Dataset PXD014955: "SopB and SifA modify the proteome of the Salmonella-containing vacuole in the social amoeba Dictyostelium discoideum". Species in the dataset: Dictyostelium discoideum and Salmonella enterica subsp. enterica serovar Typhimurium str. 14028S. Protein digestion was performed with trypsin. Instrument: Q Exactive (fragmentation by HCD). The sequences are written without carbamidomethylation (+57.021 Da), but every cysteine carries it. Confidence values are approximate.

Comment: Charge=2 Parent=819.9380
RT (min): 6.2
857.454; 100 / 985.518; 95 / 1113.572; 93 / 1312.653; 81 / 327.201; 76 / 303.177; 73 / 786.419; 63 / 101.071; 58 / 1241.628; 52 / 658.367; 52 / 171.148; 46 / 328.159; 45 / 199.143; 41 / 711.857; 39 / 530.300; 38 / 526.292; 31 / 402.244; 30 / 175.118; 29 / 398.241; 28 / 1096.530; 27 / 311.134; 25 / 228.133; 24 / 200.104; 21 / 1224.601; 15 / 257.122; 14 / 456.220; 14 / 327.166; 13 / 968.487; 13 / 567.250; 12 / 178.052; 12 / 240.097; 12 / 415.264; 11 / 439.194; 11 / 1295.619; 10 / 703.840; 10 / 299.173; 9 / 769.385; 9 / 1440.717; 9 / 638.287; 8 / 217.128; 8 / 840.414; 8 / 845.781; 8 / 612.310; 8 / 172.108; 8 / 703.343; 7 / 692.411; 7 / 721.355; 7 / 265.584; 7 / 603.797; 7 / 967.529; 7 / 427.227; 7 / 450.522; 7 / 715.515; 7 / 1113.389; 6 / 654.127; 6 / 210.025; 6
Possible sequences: {"VVQAQQQAQQQVQR": "secure"}
Formula: C67H115N25O23
Precursor error: +1.0 ppm
Matched intensity: 82%
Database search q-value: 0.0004
Organism: Dictyostelium discoideum
Order not shown by the fragments: none
Peaks accounted for: 857.454 [y7], 985.518 [y8], 1113.572 [y9], 1312.653 [y11], 327.201 [b3], 303.177 [y2], 786.419 [y6], 101.071 [Q immonium], 1241.628 [y10], 658.367 [y5], 171.148 [a2], 328.159 [int. QAQ], 199.143 [b2], 530.300 [y4], 526.292 [b5], 402.244 [y3], 175.118 [y1], 398.241 [b4], 1096.530 [y9-17], 228.133 [int. VQ], 200.104 [int. QA], 1224.601 [y10-17], 257.122 [int. QQ], 456.220 [int. QAQQ], 968.487 [y8-17], 299.173 [int. VQA], 769.385 [y6-17], 1440.717 [y12], 172.108 [int. QA-28], 427.227 [int. VQAQ]